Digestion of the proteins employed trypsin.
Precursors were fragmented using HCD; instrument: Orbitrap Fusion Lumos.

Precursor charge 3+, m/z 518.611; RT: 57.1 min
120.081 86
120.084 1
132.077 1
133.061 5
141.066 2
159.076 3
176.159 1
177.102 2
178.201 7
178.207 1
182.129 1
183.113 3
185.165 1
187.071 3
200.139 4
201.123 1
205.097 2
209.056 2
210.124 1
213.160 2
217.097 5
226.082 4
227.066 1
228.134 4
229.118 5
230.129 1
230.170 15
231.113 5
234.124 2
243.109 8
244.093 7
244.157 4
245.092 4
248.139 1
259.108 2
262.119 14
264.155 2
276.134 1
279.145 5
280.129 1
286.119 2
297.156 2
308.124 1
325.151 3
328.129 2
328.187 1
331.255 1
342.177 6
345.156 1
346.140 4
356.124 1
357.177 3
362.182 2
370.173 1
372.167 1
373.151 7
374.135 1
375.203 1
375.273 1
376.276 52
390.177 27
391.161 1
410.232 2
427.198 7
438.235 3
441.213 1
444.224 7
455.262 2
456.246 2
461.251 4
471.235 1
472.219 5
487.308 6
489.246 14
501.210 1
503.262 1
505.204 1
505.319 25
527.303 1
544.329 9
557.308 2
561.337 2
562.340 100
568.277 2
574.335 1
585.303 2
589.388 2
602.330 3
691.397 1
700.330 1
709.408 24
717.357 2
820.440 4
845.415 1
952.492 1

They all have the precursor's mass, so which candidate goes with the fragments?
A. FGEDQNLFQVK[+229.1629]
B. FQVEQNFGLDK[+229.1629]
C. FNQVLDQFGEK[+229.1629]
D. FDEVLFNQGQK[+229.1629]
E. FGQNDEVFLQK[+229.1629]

C
Number of matched b and y ions: 2 for A, 3 for B, 11 for C, 1 for D and 2 for E.

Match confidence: 99%
Assigned peaks: 120.081 [immonium F], 159.076 [GE-CO internal], 177.102 [FG-CO internal], 185.165 [VL-CO internal], 187.071 [GE internal], 200.139 [QV-CO internal], 201.123 [LD-CO internal], 205.097 [FG internal], 213.160 [VL internal], 228.134 [QV internal], 229.118 [LD internal], 230.170 [whole tag], 234.124 [a2], 243.109 [NQ internal], 244.093 [DQ internal], 244.157 [y2-H2O++], 245.092 [b2-NH3], 248.139 [QF-CO internal], 262.119 [b2], 276.134 [QF internal], 328.187 [VLD internal], 342.177 [NQV internal], 357.177 [LDQ internal], 362.182 [a3], 372.167 [b3-H2O], 373.151 [b3-NH3], 376.276 [y1], 390.177 [b3], 391.161 [DQF internal], 410.232 [y5-H2O++], 455.262 [NQVL internal], 456.246 [QVLD internal], 461.251 [a4], 471.235 [b4-H2O], 472.219 [b4-NH3], 487.308 [y2-H2O], 489.246 [b4], 505.319 [y2], 544.329 [y3-H2O], 562.340 [y3], 574.335 [a5], 585.303 [b5-NH3], 602.330 [b5], 691.397 [y4-H2O], 700.330 [b6-NH3], 709.408 [y4], 717.357 [b6], 820.440 [y5-NH3], 845.415 [b7], 952.492 [y6]